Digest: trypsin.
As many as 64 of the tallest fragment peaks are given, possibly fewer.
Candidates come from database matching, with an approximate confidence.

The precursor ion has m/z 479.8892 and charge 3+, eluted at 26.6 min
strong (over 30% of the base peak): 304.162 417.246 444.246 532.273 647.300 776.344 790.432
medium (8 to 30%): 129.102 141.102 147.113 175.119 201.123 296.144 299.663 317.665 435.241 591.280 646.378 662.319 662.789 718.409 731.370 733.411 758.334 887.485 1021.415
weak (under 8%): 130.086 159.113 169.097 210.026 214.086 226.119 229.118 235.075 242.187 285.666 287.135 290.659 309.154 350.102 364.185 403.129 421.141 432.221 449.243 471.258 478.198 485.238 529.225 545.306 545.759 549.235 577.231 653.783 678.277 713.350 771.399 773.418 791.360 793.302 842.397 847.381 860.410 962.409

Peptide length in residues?
Residues: 12.

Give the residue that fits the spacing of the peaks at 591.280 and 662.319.
The separation is 71.039, consistent with alanine (A) at residue mass 71.037.

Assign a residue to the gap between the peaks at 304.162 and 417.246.
Gap: 113.084 | Match: leucine or isoleucine (L/I) | Residue mass: 113.084

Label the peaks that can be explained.
175.12 y1, 201.12 int. DI-CO, 229.12 int. DI, 235.08 int. SM[Oxidation], 242.19 b2, 287.14 y2-NH3, 296.14 b5 2+, 304.16 y2, 350.10 int. SM[Oxidation]D, 417.25 y3, 421.14 int. SM[Oxidation]DA, 478.20 int. KSM[Oxidation]D, 532.27 y4, 591.28 b5, 647.30 y5, 653.78 y11-H2O 2+, 662.32 b6, 662.79 y11 2+, 758.33 y6-H2O, 776.34 y6, 791.36 b7, 847.38 y7, 962.41 y8, 1021.42 b9

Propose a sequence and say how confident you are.
IKSM[Oxidation]DAEDDIER
Reliability: almost certain, 99%
Also possible: none
Apparently also in the isolation window: APGSTADIVK [z=2] - 147.11 y1, 169.10 b2, 226.12 b3, 485.24 b6, 646.38 y6, 713.35 b8, 733.41 y7, 790.43 y8, 887.49 y9